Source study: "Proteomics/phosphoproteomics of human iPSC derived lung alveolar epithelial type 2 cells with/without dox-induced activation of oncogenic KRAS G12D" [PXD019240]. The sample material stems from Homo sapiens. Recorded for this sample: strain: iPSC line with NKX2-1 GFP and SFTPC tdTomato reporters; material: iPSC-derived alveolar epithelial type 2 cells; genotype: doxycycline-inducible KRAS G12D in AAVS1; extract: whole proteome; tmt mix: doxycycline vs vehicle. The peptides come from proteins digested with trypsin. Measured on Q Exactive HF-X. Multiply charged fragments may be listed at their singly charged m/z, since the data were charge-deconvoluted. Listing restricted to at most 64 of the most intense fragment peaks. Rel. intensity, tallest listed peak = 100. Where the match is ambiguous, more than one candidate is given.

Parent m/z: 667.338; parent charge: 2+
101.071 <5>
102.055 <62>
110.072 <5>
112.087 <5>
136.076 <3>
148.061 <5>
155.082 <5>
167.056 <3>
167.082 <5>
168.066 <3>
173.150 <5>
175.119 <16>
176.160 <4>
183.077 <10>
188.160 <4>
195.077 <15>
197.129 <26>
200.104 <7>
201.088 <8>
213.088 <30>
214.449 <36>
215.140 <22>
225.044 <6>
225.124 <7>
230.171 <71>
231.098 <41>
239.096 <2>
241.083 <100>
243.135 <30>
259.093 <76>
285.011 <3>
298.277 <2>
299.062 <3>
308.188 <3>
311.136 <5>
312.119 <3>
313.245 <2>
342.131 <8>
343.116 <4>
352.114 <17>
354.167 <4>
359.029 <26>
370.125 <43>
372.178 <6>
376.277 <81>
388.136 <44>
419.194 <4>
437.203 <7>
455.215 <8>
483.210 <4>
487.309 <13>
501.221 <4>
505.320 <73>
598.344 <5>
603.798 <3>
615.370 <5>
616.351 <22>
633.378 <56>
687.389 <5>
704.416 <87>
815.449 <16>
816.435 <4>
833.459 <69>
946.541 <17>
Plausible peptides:
#1 EEEIEAQEK[+229.1629] [0.99]
Mods: a TMT 6/10/11-plex tag on K9; Molecular formula: C53[13C]4H93N12[15N]O23; Calculated mass: 1332.6612 Da; Matched intensity: 78%; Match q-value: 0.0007; Protein match: DnaJ homolog subfamily C member 8 (DNAJC8, O75937); Protein positions: 193-201; Species: Homo sapiens; Observed mass: 1332.661 Da
Ion assignments: immonium Q at 101.071; a1 at 102.055; int EA-H2O at 183.077; int AQ at 200.104; int EA at 201.088; int EI-CO at 215.140; int EI-H2O at 225.124; whole tag at 230.171; a2 at 231.098; b2-H2O at 241.083; int EI at 243.135; b2 at 259.093; int EEI-H2O at 354.167; b3-H2O at 370.125; int EEI at 372.178; y1 at 376.277; b3 at 388.136; b4-H2O at 483.210; y2-H2O at 487.309; b4 at 501.221; y2 at 505.320; y3-H2O at 615.370; y3-NH3 at 616.351; y3 at 633.378; y4-NH3 at 687.389; y4 at 704.416; y5-H2O at 815.449; y5-NH3 at 816.435; y5 at 833.459; y6 at 946.541